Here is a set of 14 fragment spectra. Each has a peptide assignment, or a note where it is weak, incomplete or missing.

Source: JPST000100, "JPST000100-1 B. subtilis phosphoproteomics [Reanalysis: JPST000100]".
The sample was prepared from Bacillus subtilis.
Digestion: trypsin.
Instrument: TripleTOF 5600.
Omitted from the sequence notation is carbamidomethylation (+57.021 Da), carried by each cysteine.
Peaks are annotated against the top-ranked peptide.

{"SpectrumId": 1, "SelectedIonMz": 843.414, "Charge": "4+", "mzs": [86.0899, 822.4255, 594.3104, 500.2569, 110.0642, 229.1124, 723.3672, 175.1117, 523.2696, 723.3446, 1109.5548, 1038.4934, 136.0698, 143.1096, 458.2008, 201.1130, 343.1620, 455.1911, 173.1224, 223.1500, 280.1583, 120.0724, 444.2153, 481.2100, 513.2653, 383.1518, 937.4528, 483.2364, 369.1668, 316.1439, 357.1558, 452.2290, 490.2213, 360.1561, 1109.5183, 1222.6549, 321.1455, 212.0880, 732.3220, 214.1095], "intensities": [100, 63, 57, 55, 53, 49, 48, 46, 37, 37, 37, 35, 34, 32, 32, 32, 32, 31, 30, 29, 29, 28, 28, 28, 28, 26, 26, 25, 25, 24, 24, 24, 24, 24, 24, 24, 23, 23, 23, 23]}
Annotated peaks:
452.2290	y3+
523.2696	y4+
594.3104	y5+
723.3446	y6+
822.4255	y7+
937.4528	y8+
1038.4934	y9+
1109.5183	y10+
513.2653	b5+
343.1620	internal-ENV
Proposed peptides:
* GIENVEFAAGAPSLMMGDSLASIATDVEAANYR - fairly confident
Theoretical neutral mass: 3369.5857 Da; Bonds covered: 9 of 32; Source protein: Malonate-semialdehyde dehydrogenase (iolA, P42412); Protein's organism: Bacillus subtilis; Precursor neutral mass: 3369.627 Da

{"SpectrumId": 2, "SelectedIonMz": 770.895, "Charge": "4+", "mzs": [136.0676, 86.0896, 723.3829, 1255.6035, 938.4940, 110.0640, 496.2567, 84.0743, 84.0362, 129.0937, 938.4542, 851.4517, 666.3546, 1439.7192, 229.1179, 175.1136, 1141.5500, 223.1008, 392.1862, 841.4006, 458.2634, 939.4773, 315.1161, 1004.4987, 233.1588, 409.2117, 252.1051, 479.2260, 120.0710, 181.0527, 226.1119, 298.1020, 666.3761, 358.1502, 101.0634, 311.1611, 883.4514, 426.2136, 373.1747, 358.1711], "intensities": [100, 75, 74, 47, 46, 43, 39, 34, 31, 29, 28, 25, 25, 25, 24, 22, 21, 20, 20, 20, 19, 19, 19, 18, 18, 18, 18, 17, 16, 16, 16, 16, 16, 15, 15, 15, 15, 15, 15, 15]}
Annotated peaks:
409.2117	y3+
496.2567	y4+
666.3546	y6+
723.3829	y7+
851.4517	y8+
938.4542	y9+
373.1747	b3+
1004.4987	b8+
1141.5500	b9+
1255.6035	b10+
1439.7192	b12+
392.1862	y3-NH3+
479.2260	y4-NH3+
Proposed peptides:
* KDEIIEEFHNIAIAQDYISQGGLSYAR - fairly confident
Theoretical neutral mass: 3079.5251 Da; Bonds covered: 11 of 26; Source protein: Flagellar motor switch protein FliG (fliG, P23448); Protein's organism: Bacillus subtilis; Precursor neutral mass: 3079.551 Da

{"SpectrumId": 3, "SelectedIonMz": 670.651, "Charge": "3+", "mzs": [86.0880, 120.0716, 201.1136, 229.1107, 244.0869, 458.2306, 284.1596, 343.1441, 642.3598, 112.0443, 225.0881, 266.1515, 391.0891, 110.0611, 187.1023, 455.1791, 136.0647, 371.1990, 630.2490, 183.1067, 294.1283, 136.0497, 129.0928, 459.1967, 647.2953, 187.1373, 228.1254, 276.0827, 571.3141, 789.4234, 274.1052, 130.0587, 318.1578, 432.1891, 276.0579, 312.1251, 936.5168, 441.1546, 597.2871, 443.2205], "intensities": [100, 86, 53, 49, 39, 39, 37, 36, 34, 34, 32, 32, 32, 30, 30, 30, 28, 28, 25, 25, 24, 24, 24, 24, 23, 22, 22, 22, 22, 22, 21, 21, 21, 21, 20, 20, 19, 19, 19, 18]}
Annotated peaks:
371.1990	y3+
458.2306	y4+
571.3141	y5+
642.3598	y6+
789.4234	y7+
Proposed peptides:
* IDVQDLDCDFFALSSHK - fairly confident
Theoretical neutral mass: 2008.9200 Da; Bonds covered: 5 of 16; Source protein: Cysteine desulfurase SufS (sufS, O32164); Protein's organism: Bacillus subtilis; Precursor neutral mass: 2008.931 Da

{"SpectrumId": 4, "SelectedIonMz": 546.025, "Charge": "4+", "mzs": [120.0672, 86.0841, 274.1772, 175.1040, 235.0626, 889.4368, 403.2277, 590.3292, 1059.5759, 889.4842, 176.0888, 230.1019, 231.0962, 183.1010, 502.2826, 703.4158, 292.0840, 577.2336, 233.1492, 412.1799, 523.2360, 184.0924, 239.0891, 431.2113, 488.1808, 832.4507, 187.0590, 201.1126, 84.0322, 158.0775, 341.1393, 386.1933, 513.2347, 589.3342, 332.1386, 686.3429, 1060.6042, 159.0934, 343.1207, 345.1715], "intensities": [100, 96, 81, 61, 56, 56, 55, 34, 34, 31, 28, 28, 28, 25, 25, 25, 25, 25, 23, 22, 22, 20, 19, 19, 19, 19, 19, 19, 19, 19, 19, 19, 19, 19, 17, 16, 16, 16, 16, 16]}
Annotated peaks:
403.2277	y3+
589.3342	y5+
889.4368	y8+
577.2336	b6+
686.3429	y6-NH3+
488.1808	b5-H2O+
Proposed peptides:
* M(ox)SGVDAIIFTAGIGENSVEVR - tentative
Precursor neutral mass: 2180.071 Da

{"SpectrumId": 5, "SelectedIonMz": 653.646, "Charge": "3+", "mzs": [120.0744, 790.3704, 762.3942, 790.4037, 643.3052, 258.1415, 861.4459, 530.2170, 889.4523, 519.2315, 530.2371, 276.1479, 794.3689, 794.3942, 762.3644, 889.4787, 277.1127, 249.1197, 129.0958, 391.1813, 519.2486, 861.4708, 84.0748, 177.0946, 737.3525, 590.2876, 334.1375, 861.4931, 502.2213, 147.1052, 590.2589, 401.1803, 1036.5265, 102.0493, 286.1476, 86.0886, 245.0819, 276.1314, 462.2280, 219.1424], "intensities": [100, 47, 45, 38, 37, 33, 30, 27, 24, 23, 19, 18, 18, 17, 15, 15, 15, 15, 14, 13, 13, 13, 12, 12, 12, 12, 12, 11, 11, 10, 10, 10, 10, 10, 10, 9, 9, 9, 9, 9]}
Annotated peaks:
391.1813	y3+
462.2280	y4+
519.2486	y5+
590.2876	y6+
737.3525	y7+
794.3689	y8+
286.1476	b2+
401.1803	b3+
530.2170	b4+
643.3052	b5+
790.3704	b6+
889.4523	b7+
1036.5265	b8+
258.1415	y2-H2O+
502.2213	y5-NH3+
861.4459	a7+
Proposed peptides:
* ERDELFVFEGFAGADEK - confident
Theoretical neutral mass: 1957.9058 Da; Bonds covered: 13 of 16; Source protein: Phosphoenolpyruvate carboxykinase (ATP) (pckA, P54418); Protein's organism: Bacillus subtilis; Precursor neutral mass: 1957.916 Da

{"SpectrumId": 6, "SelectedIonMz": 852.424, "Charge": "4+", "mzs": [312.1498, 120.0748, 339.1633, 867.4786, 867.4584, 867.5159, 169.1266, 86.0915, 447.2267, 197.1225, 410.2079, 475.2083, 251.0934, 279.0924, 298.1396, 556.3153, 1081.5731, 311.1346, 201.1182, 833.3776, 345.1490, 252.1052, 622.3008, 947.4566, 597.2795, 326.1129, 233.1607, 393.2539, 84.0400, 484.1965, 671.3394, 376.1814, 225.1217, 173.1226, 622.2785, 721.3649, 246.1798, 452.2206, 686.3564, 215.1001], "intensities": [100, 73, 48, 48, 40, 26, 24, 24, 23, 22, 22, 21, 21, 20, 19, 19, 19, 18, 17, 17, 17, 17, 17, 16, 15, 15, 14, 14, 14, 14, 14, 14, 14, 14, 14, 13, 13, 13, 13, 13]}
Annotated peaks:
246.1798	y2+
393.2539	y3+
556.3153	y4+
671.3394	y5+
867.4584	y7+
1081.5731	y9+
452.2206	b4+
833.3776	b7+
597.2795	b5-H2O+
Proposed peptides:
* INHSYAFGGTQMTVDTVENFLDVPVDYFVK - fairly confident
Theoretical neutral mass: 3405.6227 Da; Bonds covered: 8 of 29; Precursor neutral mass: 3405.667 Da

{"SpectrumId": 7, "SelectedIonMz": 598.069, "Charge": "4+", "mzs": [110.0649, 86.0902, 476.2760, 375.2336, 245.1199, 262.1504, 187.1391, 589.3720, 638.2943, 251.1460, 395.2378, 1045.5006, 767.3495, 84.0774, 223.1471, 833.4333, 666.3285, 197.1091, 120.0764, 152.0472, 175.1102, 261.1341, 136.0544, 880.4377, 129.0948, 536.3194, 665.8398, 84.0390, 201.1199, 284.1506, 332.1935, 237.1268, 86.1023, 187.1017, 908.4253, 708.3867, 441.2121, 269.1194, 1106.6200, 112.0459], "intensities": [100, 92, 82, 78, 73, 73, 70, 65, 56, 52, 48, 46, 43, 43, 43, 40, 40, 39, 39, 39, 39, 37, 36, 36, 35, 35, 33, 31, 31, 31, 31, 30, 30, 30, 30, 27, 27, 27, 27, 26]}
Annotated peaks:
262.1504	y2+
375.2336	y3+
476.2760	y4+
589.3720	y5+
833.4333	y7+
536.3194	b5+
245.1199	y2-NH3+
Proposed peptides:
* VSVHLEGHGREEIIEDLTISR - fairly confident
Theoretical neutral mass: 2388.2397 Da; Bonds covered: 6 of 20; Source protein: Surfactin synthase subunit 1 (srfAA, P27206); Protein's organism: Bacillus subtilis; Precursor neutral mass: 2388.247 Da

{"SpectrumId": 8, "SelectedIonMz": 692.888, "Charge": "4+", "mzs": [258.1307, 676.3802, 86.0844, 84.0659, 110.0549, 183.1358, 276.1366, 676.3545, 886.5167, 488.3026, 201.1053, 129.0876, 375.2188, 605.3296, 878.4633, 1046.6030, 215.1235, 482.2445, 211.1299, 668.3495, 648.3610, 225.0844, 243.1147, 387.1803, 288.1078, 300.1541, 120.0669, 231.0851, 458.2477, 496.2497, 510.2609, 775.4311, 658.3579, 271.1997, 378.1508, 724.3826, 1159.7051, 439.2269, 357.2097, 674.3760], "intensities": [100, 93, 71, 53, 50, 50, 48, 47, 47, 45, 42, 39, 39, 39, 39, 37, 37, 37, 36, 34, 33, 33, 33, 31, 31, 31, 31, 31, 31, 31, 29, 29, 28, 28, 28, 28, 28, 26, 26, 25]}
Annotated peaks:
375.2188	y3+
488.3026	y4+
674.3760	y6+
775.4311	y7+
605.3296	b5+
676.3545	b6+
886.5167	b8+
357.2097	y3-H2O+
658.3579	b6-H2O+
300.1541	internal-DAL
439.2269	internal-SHIT
Proposed peptides:
* KVTEFAPILEVSASHITAVTDALVEK - fairly confident
Theoretical neutral mass: 2767.5008 Da; Bonds covered: 7 of 25; Source protein: Uncharacterized HTH-type transcriptional regulator YpoP (ypoP, P54182); Protein's organism: Bacillus subtilis; Precursor neutral mass: 2767.523 Da

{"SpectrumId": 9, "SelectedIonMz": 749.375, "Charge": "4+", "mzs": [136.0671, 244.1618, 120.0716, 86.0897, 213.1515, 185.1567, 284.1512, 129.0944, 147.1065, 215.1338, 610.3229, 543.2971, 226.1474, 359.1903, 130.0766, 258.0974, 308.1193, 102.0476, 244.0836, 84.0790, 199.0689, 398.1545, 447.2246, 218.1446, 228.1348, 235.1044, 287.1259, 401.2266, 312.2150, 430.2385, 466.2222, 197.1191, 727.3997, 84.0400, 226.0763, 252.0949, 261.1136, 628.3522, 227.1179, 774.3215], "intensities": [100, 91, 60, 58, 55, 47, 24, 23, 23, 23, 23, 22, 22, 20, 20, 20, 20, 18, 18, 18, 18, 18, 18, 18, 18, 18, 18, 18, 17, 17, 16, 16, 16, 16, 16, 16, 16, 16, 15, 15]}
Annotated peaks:
244.1618	y2+
359.1903	y3+
727.3997	b8+
Proposed peptides:
* VLVETGAGLGSGFENEAYESAGAEIIADPK - tentative
Precursor neutral mass: 2993.471 Da

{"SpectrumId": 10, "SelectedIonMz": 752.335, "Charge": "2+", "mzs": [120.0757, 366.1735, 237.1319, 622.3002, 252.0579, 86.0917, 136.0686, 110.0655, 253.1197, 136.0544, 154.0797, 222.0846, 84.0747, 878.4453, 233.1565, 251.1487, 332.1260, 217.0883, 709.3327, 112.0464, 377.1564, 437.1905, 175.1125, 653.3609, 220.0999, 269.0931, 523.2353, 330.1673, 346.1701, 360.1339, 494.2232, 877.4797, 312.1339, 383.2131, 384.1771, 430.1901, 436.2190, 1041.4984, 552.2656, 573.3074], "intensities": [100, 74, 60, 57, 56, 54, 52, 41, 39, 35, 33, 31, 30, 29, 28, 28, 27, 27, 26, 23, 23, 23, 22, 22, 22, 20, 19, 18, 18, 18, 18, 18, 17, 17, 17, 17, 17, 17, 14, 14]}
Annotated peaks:
253.1197	y2+
237.1319	b2+
366.1735	b3+
622.3002	b5+
709.3327	b6+
346.1701	b6-H2O++
Proposed peptides:
* VHEQQSVS(ph)YLFS - leaning
Precursor neutral mass: 1502.655 Da

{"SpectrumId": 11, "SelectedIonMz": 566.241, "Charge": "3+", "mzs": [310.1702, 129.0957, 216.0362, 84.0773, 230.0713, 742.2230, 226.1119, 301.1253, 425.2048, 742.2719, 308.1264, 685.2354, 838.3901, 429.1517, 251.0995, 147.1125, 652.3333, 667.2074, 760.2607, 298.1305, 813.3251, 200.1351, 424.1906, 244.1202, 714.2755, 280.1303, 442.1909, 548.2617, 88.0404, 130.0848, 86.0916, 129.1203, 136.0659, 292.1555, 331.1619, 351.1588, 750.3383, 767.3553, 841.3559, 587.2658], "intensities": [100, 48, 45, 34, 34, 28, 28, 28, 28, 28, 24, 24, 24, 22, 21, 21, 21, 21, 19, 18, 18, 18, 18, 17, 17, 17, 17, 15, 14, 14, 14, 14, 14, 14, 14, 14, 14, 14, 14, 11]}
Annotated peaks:
147.1125	y1+
310.1702	y2+
425.2048	y3+
652.3333	y5+
767.3553	y6+
838.3901	y7+
760.2607	b6+
130.0848	y1-NH3+
750.3383	y6-NH3+
442.1909	b4-H2O+
685.2354	b5-H2O+
331.1619	internal-SDK
429.1517	internal-KY(ph)G
88.0404	imm. D
Proposed peptides:
* ESDKY(ph)GVADNIDYK - tentative
* ES(ph)DKYGVADNIDYK - tentative
Localization is not certain.
Source protein: Sublancin immunity protein SunI (sunI, O31989); Protein's organism: Bacillus subtilis; Precursor neutral mass: 1695.701 Da

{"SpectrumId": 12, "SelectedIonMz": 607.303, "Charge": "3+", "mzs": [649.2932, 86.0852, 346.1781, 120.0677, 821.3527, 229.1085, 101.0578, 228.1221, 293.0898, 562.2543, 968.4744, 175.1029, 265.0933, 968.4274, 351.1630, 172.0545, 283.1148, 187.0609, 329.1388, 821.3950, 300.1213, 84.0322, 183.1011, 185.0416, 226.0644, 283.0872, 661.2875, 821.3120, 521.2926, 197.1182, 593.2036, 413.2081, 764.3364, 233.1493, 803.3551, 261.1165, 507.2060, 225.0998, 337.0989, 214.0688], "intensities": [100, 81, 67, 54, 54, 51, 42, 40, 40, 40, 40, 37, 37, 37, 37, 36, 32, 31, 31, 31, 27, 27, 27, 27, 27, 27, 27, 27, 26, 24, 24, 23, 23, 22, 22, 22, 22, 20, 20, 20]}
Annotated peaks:
346.1781	y3+
562.2543	y5+
649.2932	y6+
821.3527	y8+
413.2081	b4+
229.1085	y4-H2O++
Proposed peptides:
* GNQIVGAVLFGDSSEGNR - fairly confident
Theoretical neutral mass: 1818.8860 Da; Bonds covered: 5 of 17; Source protein: Nitrite reductase [NAD(P)H] (nasD, P42435); Protein's organism: Bacillus subtilis; Precursor neutral mass: 1818.887 Da

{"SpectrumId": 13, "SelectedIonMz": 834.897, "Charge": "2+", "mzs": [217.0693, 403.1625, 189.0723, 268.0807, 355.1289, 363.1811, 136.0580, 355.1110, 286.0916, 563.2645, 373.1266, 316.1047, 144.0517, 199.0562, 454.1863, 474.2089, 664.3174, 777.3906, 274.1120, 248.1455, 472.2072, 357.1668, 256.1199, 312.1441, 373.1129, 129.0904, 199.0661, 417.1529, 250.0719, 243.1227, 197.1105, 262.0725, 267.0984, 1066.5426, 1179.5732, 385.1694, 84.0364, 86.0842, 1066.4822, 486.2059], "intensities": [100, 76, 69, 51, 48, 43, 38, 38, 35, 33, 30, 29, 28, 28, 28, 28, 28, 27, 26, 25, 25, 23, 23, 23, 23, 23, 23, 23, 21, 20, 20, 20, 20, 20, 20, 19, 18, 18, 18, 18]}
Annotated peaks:
363.1811	y3+
563.2645	y5+
664.3174	y6+
777.3906	y7+
1066.4822	y9+
1179.5732	y10+
472.2072	b5-H2O+
Proposed peptides:
* DTSSVLCELTAEDTK - fairly confident
Theoretical neutral mass: 1667.7560 Da; Bonds covered: 6 of 14; Source protein: Surfactin synthase subunit 2 (srfAB, Q04747); Protein's organism: Bacillus subtilis; Precursor neutral mass: 1667.779 Da

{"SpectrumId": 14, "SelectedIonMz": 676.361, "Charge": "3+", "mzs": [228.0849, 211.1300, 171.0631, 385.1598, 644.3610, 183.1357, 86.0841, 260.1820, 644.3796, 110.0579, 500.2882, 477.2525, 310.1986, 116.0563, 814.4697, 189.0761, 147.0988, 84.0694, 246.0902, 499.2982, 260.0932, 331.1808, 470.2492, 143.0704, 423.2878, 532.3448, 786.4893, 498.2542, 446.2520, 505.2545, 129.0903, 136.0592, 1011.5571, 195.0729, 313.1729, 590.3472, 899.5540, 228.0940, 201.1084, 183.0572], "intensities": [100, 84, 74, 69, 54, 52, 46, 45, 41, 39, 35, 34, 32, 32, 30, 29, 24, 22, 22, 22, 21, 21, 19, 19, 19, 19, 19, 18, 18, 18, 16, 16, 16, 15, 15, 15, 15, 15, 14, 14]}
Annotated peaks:
446.2520	y4+
644.3610	y6+
814.4697	y8+
1011.5571	y11-H3PO4+
228.0940	b3-H2O+
Proposed peptides:
* STGLPLVLHGGT(ph)GIPTADIK - tentative
* S(ph)TGLPLVLHGGTGIPTADIK - doubtful
Localization is not certain.
Precursor neutral mass: 2026.061 Da